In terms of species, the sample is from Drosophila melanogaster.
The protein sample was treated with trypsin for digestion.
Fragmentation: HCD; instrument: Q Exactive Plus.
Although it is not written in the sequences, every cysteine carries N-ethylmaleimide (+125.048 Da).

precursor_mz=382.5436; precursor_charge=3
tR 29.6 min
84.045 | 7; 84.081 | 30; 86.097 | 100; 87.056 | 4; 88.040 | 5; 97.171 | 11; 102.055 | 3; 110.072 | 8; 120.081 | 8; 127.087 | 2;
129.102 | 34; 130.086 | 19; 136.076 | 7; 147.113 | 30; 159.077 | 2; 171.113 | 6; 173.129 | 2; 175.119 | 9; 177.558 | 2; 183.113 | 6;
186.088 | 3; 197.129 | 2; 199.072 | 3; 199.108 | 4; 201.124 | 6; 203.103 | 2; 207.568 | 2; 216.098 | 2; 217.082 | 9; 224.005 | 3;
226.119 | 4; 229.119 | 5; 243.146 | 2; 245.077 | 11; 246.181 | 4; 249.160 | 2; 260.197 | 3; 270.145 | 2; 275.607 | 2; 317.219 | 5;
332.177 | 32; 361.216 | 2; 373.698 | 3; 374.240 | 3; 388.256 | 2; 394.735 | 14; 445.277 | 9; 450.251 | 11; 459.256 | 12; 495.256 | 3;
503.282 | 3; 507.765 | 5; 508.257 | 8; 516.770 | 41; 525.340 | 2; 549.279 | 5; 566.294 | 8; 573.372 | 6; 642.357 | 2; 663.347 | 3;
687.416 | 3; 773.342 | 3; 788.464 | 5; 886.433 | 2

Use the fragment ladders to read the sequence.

Precursor m/z 382.5436 at 3+ works out to 1144.609 Da neutral mass.

y ladder, read from the C-terminal end, beginning with water plus a proton (19.018):
y1 147.113: +128.095 = K
y2 260.197: +113.084 = L/I
y3 374.240: +114.043 = N
y4 445.277: +71.037 = A
y5 573.372: +128.095 = K
y6 687.416: +114.044 = N
y7 788.464: +101.048 = T
What remains between the final y ion and the whole peptide (MH+)? 357.15 = a stretch of undetermined residues

b-ion ladder, read starting at the N-terminus, from a single proton (1.007):
b2 229.119: +228.112 = a gap consistent with D + L/I, or E + V, or M + P
b(n) 886.433: +657.314 = a stretch of undetermined residues
Gap from the last b ion to MH+ - H2O: 241.17 = a gap consistent with K + L/I

b 229.119 plus y 788.464 differs from the neutral mass plus two protons by 129.04 = E

These steps get as far as [gap 228.112]ETNKANLK, leaving the gaps open. Mass does not tell L from I, so L stands for either.

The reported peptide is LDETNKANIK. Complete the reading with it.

- LD: calculated 228.111, observed 228.112
The whole peptide comes to 1144.609 Da, against 1144.609 measured.

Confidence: 0.99
Annotation:
imm. E-H2O: 84.045
imm. K-NH3: 84.081
imm. L/I: 86.097
imm. N: 87.056
imm. D: 88.040
imm. E: 102.055
y1-H2O: 129.102
y1-NH3: 130.086
y1: 147.113
int. AN: 186.088
a2: 201.124
int. TN: 216.098
int. DE-CO: 217.082
b2: 229.119
int. NK: 243.146
int. DE: 245.077
y2: 260.197
y3: 374.240
y7^2: 394.735
y4: 445.277
y8-H2O^2: 450.251
y8^2: 459.256
y9-H2O^2: 507.765
y9-NH3^2: 508.257
y9^2: 516.770
y5: 573.372
y6: 687.416
y7: 788.464
b8: 886.433
Another precursor seems to contribute: TPAFNSK [z=2] - b2 199.108, b3 270.145, y4 495.256, y5 566.294, y6 663.347